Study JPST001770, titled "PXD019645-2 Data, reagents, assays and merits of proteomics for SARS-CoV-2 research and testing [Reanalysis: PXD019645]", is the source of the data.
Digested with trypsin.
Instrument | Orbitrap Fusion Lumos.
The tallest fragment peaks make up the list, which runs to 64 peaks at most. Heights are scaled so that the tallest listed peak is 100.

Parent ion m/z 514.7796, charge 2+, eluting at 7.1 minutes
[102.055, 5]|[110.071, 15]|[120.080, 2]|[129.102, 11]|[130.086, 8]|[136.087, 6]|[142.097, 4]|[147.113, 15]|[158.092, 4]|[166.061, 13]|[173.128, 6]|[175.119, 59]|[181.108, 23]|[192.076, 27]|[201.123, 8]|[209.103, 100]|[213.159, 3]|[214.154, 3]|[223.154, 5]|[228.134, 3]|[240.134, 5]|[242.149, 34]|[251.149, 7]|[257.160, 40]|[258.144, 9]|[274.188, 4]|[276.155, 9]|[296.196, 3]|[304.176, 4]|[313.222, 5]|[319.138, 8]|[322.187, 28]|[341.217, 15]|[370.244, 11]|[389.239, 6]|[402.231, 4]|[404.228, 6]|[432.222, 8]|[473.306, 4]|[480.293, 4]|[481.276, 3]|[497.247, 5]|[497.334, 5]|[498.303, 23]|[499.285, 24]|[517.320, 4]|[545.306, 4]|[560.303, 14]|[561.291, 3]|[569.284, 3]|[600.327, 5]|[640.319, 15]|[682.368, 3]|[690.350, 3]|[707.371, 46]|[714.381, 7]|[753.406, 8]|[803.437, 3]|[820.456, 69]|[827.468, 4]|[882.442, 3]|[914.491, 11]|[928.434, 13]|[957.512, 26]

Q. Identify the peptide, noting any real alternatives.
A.
- AHLFGNLEK	0.99

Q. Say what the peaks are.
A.
y(1)	147.113
y(2)	276.155
y(3)	389.239
y(5)	560.303
y(6)	707.371
y(7)	820.456
y(8)	957.512
b(2)	209.103
b(3)	322.187
b(6)	640.319
b(7)	753.406
b(8)	882.442
y(1)-H2O	129.102
y(1)-NH3	130.086
y(2)-H2O	258.144
y(6)-NH3	690.350
b(3)-H2O	304.176
a(2)	181.108
int(HL-CO)	223.154
int(NL)	228.134
int(HL)	251.149
int(FGN)	319.138
int(LFGN)	432.222
imm E	102.055
imm H	110.071
imm F	120.080

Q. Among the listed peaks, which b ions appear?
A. b2, b3, b6, b7 and b8.

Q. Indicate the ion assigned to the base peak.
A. mz=209.103; ion=b(2); description=the first 2 residues (AH), charge 1+